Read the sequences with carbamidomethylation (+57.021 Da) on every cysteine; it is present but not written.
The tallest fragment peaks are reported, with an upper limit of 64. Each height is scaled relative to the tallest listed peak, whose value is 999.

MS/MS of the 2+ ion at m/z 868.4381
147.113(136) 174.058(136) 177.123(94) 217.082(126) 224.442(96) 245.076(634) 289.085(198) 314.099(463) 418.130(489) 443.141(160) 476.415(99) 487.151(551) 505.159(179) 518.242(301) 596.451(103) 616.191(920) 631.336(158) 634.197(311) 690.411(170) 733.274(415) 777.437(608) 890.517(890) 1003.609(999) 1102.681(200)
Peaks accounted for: {"y1 +K": 147.11, "y6": 690.41, "y7 +S": 777.44, "y8 +I": 890.52, "y9 +I": 1003.61, "y10 +V": 1102.68, "b1 +[+42.0106]-M": 174.06, "b2 +D": 289.09, "b3 +E": 418.13, "b4 +S": 505.16, "b5 +E": 634.20, "b6 +V": 733.27, "b4-H2O": 487.15, "b5-H2O": 616.19, "ES internal": 217.08, "DE internal": 245.08}
Proposed peptide: [+42.0106]-MDESEVIISSTEIIK
Estimated confidence: very strong
Alternatives: none in contention
Matched intensity: 83%; Bonds covered: 10 of 14; Protein match: protein-tyrosine-phosphatase (LOC113497897, A0A7E5VYX5); Position in protein: 1-15; Observed mass: 1734.862 Da

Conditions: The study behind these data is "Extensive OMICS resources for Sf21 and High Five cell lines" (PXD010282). Organisms in this study: Spodoptera frugiperda and Trichoplusia ni. Sample conditions: strain: High Five; material: cells; extract: tryptic peptides, high pH reversed-phase prefractionated; method: MaxQuant Andromeda peak list, HCD FTMS. Enzyme used for proteolysis: trypsin. These are deconvoluted peaks, so an ion of higher charge, the precursor included, can appear at its 1+ m/z.